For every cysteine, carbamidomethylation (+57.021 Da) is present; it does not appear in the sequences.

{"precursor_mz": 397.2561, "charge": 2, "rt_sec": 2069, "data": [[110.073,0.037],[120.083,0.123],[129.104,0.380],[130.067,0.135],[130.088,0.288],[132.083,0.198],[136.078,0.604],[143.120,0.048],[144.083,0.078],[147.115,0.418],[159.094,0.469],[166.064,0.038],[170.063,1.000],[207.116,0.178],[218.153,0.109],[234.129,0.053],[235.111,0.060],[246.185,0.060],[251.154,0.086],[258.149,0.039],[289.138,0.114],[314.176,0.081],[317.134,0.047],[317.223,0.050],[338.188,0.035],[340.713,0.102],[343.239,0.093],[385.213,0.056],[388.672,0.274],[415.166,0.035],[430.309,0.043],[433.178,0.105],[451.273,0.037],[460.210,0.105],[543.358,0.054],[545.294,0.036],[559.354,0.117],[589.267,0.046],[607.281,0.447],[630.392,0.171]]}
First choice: LHSIPVK
Confidence in the match: firm, 99%
Elemental formula: C37H64N10O9; Monoisotopic mass: 792.4858 Da; Protein's organism: Brochothrix thermosphacta; Neutral mass: 792.498 Da; Cleavage: one end was not made by the enzyme; Residues the ladder does not order: none
Identified fragments: 110.073 -> immonium H, 129.104 -> y1-H2O, 130.088 -> y1-NH3, 147.115 -> y1, 246.185 -> y2, 251.154 -> b2, 338.188 -> b3, 340.713 -> y6++, 343.239 -> y3, 451.273 -> b4, 543.358 -> y5

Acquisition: Conditions of this sample: material: bacterial cells; medium: meat simulation medium; time: exponential growth phase. Proteins were proteolysed with trypsin. The measurements used Q Exactive HF-X as the mass spectrometer and HCD for fragmentation.